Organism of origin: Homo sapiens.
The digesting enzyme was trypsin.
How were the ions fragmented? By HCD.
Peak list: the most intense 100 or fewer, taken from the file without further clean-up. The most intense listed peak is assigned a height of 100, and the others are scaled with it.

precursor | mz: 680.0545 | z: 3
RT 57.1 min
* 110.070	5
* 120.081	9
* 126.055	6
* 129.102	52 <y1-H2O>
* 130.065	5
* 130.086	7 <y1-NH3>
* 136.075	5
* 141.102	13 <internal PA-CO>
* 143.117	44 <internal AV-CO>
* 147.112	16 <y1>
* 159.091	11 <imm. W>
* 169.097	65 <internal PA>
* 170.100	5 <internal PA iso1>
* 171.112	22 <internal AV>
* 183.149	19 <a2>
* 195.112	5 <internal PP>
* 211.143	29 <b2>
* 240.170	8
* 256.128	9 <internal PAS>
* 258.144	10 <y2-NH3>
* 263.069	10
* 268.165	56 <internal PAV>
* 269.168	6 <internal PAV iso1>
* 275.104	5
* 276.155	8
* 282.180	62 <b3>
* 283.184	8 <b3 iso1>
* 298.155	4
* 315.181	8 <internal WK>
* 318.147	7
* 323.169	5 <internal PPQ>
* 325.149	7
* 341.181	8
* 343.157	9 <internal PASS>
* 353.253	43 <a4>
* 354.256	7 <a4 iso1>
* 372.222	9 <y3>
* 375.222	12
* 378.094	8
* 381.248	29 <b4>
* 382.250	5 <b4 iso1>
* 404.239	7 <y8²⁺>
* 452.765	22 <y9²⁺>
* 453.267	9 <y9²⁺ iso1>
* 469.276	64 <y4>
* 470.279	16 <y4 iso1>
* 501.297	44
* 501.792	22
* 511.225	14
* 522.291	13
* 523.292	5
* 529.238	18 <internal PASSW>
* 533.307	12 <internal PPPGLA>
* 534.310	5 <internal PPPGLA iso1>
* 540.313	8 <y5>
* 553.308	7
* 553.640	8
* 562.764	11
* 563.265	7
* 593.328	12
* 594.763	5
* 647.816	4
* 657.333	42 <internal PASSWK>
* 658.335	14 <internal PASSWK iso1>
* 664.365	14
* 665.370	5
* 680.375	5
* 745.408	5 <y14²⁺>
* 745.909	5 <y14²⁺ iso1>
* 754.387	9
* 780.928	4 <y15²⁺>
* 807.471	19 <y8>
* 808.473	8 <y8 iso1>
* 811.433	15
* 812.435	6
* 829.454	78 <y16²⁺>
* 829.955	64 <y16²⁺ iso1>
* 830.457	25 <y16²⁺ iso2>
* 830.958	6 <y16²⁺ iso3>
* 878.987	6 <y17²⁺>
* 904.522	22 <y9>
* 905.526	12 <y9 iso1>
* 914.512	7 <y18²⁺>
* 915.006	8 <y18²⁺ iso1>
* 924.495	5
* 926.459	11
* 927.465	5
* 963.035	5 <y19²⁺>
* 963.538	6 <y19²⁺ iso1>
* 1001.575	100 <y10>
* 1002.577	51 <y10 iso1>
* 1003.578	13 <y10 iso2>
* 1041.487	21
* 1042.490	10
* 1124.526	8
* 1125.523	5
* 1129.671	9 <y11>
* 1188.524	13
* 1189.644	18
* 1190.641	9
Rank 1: LPAVPASSWKPPPGLAPPQK (confidence 99%)
Modifications: none | Chemical formula: C97H152N24O24 | Explained intensity: 75% | Species: Homo sapiens | Residues the ladder does not order: S7-W9, P13-L15, P18-Q19